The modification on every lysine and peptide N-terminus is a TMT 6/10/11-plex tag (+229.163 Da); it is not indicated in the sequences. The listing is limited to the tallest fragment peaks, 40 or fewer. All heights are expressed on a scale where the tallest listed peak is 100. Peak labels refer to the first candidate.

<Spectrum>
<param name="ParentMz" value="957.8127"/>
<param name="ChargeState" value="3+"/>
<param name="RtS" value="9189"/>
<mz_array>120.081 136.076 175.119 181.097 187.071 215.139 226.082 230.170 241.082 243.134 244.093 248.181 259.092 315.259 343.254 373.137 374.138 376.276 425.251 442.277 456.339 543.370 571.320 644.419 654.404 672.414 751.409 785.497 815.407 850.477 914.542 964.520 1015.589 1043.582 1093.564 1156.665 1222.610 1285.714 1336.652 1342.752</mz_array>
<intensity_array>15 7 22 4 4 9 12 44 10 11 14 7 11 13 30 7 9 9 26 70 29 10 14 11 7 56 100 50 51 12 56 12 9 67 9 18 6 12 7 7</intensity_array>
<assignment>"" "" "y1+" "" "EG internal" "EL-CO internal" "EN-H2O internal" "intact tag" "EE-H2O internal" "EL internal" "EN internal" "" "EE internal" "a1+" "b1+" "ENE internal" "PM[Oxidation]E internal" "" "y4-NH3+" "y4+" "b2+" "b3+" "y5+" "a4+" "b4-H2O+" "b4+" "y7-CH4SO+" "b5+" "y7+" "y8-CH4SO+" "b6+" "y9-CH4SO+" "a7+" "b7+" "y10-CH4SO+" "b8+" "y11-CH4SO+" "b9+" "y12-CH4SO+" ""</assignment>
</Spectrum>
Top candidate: LISELEELEGENEENVPM[Oxidation]EPGIR, very high
Modified residues: oxidation on M18
Formula: C119[13C]4H200N29[15N]O46S
Calculated monoisotopic mass: 2870.4058 Da
Intensity explained: 94%
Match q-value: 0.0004
From protein: Protein TIC 214 (TIC214, P56785)
Protein positions: 611-633
Species: Arabidopsis thaliana

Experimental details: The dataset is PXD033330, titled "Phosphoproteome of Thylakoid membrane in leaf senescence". The sample originates from Arabidopsis thaliana. Thylakoid membrane proteins digested, TMT 6-plex labelled, mid-pH RPLC fractionated (24 concatenated fractions, 12 combined for Fe3+-NTA IMAC phosphopeptide enrichment); nanoLC (100 cm C18, 240 min gradient) Q Exactive HCD data-dependent acquisition. Sample conditions: material: leaf thylakoid membrane; extract: phosphopeptides (Fe3+-NTA IMAC enrichment); fraction: 03. Protease for the digest: trypsin. Instrument for these spectra: Q Exactive.